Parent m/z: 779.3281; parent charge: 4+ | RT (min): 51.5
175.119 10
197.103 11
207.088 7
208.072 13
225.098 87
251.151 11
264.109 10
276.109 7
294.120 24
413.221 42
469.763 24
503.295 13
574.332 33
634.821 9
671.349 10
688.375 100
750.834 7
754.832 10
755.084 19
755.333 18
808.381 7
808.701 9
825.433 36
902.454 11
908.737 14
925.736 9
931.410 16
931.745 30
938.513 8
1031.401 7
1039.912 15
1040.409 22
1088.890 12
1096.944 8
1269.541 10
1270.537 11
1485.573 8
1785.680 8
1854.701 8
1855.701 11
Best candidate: SHS[Phospho]ANDSEEFFREDDSGADLHNATNLR
Probability: 75%
Next best: SHSANDS[Phospho]EEFFREDDSGADLHNATNLR (10%)
Peak assignments (top candidate): 175.119 y(1)+ | 197.103 a(2)+ | 207.088 b(2)-H2O+ | 225.098 b(2)+ | 251.151 internal-LH | 294.120 b(3)-H3PO4+ | 413.221 y(7)++ | 469.763 y(8)++ | 503.295 y(4)+ | 574.332 y(5)+ | 634.821 y(12)++ | 671.349 y(6)-NH3+ | 688.375 y(6)+ | 754.832 precursor-H3PO4++++ | 755.084 precursor-H3PO4++++ 13C | 755.333 precursor-H3PO4++++ 13C2 | 825.433 y(7)+ | 938.513 y(8)+ | 1039.912 b(19)-H3PO4++ | 1040.409 b(19)-H3PO4++ 13C | 1088.890 b(19)++

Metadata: Organism of origin: Mus musculus. Conditions of this sample: strain: C57; material: sensorimotor cortex homogenate; treatment: alpha-synuclein preformed fibrils; time: 3 months post-injection; extract: phosphopeptide enrichment (PolyMAC). The peptides come from proteins digested with trypsin. Acquired on Orbitrap Fusion Lumos with HCD.